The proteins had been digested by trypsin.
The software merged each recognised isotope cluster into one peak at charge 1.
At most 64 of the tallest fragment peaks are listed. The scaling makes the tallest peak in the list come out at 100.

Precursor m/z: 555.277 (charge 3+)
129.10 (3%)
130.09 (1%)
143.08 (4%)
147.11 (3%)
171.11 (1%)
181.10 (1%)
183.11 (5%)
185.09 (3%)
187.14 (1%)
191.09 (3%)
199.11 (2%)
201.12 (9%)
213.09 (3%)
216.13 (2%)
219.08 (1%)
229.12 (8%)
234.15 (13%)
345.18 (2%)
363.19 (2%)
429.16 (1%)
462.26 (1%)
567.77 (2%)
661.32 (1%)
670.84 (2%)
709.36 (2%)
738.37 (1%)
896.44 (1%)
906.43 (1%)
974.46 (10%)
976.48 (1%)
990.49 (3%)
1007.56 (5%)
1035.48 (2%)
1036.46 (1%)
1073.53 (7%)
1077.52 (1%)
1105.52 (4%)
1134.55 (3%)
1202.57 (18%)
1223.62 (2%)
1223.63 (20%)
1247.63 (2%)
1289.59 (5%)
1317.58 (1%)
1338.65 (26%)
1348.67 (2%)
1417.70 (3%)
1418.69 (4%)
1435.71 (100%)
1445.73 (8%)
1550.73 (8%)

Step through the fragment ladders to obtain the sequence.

Precursor m/z 555.277 at 3+ works out to 1662.809 Da neutral mass.

The y series goes from the C-terminus, and its starting value is water plus a proton (19.018):
y1 147.11: +128.09 = K
y2 234.15: +87.04 = S
y3 363.19: +129.04 = E
y4 462.26: +99.07 = V
y6 738.37: +276.11 = possibly E + F (order not shown)
y8 1007.56: +269.19 = possibly L/I + R (order not shown)
y10 1223.63: +216.07 = possibly D + T, or E + S (order not shown)
y11 1338.65: +115.02 = D
y12 1435.71: +97.06 = P
y13 1550.73: +115.02 = D
Beyond the last y ion, up to the whole peptide (MH+): 113.09 = L/I

Here is the b series, read from the N-terminus and starting from a proton (1.007):
b2 229.12: +228.11 = possibly D + L/I, or E + V, or M + P (order not shown)
b(n) 1073.53: +844.41 = an unassigned stretch
b(n) 1202.57: +129.04 = E

Across the two ladders, b 1073.53 to the complement of y 738.37: 147.08 = F

These singly charged ions give only part of the sequence: LDPD[216.07][269.19]FEVESK. I and L are not distinguished.

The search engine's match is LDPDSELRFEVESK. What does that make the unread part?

SE weighs 216.075, for the gap of 216.07.
LR weighs 269.185, for the gap of 269.19.
Whole peptide: calculated 1662.810 Da, measured 1662.809.

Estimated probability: 0.99
What each peak is:
129.10 y1-H2O
130.09 y1-NH3
147.11 y1
185.09 internal-DP-CO
201.12 a2
213.09 internal-DP
216.13 y2-H2O
229.12 b2
234.15 y2
345.18 y3-H2O
363.19 y3
429.16 internal-PDSE
462.26 y4
661.32 y11-NH3(2+)
709.36 y12-H2O(2+)
738.37 y6
1007.56 y8
1073.53 b9
1202.57 b10
1223.63 y10
1338.65 y11
1417.70 y12-H2O
1418.69 y12-NH3
1435.71 y12
1550.73 y13